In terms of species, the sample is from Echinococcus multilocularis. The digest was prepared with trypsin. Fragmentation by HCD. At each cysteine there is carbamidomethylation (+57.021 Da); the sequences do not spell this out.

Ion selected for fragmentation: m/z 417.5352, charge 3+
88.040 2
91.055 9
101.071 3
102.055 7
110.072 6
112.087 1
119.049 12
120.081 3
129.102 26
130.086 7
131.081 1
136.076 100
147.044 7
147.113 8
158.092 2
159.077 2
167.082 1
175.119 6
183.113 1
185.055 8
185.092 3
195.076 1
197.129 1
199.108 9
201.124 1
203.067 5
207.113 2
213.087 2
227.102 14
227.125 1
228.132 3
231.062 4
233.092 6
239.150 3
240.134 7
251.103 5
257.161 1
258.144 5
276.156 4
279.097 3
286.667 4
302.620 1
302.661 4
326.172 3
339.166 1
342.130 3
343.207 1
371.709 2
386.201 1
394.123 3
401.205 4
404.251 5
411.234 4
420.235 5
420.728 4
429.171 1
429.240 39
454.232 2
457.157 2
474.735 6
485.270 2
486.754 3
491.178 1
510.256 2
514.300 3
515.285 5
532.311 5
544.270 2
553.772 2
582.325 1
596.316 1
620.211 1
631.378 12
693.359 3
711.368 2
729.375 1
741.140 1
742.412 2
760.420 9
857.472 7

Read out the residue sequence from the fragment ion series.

The uncharged mass of the precursor at m/z 417.5352 (3+) is 1249.584 Da.

y ions in order from the C-terminus, measured from water plus a proton (19.018):
y1 147.113: +128.095 = K
y2 276.156: +129.043 = E
y3 404.251: +128.095 = K
y4 532.311: +128.060 = Q
y5 631.378: +99.067 = V
y6 760.420: +129.042 = E
y7 857.472: +97.052 = P
Step from the last y ion to MH+: 393.12 = a gap, not read here

b ladder from the N-terminus, baseline proton = 1.007:
b2 279.097: +278.090 = a gap that fits D + Y, or F + M, or M + M(+15.99) (order open)
b3 394.123: +115.026 = D
b4 491.178: +97.055 = P

So far the sequence reads [278.090]DPEVQKEK, with masses in place of the unread parts.

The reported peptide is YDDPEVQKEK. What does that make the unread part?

YD weighs 278.090, for the gap of 278.090.
Total: 1249.583 Da calculated, 1249.584 Da from the precursor.

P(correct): 0.99
What each peak is: imm. Y (136.08), y7++ (429.24), y1-H2O (129.10), internal PE (227.10), y5 (631.38), y6 (760.42), internal PE-CO (199.11), y1 (147.11), y7 (857.47), y1-NH3 (130.09), imm. E (102.06), y3 (404.25), a2 (251.10), y4-NH3 (515.29), y2-H2O (258.14), y7-H2O++ (420.24), internal DD-CO (203.07), y4 (532.31), y7-NH3++ (420.73), y2 (276.16), internal DD (231.06), imm. Q (101.07), b3 (394.12), internal VQ (228.13), internal DP-CO (185.09), b2 (279.10), internal PEV (326.17), y4-H2O (514.30), internal DPE (342.13), y8++ (486.75), y6-H2O (742.41), internal PEVQ (454.23), internal DP (213.09), internal PEVQKE (711.37), y6-H2O++ (371.71), internal EVQK (485.27), imm. D (88.04), internal DDPE (457.16), y9++ (544.27), internal QK (257.16), internal QKE (386.20), internal PEVQK (582.33), b4 (491.18)